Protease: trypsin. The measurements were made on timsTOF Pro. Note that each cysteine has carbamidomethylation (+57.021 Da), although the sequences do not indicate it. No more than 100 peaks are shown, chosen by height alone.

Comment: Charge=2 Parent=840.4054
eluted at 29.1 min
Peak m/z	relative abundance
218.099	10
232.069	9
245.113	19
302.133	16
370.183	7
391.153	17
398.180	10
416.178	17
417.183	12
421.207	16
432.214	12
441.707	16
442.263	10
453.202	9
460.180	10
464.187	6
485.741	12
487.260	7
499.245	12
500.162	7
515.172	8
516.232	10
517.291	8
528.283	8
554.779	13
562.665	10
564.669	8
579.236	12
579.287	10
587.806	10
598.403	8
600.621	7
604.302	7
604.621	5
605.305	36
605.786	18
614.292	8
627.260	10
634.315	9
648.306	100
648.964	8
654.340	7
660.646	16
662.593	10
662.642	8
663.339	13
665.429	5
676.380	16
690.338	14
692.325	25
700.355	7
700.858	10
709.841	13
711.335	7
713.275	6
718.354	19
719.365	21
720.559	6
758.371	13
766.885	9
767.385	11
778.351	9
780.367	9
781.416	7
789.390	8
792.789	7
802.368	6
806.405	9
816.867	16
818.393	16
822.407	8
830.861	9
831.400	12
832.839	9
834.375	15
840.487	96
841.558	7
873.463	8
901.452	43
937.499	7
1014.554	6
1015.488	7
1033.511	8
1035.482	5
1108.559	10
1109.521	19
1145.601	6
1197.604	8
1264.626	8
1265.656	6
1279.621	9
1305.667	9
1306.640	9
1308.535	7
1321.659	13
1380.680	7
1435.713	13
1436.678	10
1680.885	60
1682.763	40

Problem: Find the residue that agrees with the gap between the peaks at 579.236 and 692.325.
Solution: A gap of 113.089 fits leucine or isoleucine (L/I), residue mass 113.084.

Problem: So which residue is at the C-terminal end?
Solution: Glutamate, i.e. E.

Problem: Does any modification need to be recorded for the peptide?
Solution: No modification to report.

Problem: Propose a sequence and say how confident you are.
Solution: FDQTRPGVSLYGGGPE [0.99]

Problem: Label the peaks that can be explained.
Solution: 245.11 = y2 | 302.13 = y3 | 416.18 = y5 | 421.21 = SLYG internal | 485.74 = b9-H2O^2 | 579.24 = y6 | 648.31 = b5 | 692.33 = y7 | 700.36 = y14-H2O^2 | 700.86 = y14-NH3^2 | 709.84 = b14-NH3^2 | 718.35 = b14^2 | 758.37 = b15-NH3^2 | 766.89 = b15^2 | 767.39 = b15^2 iso1 | 831.40 = precursor-H2O^2 | 873.46 = a8 | 901.45 = b8 | 1264.63 = b11 | 1321.66 = b12 | 1435.71 = b14

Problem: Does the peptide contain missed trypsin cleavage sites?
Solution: Zero.

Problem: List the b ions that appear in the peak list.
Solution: b5, b8, b11, b12, b14 and b15.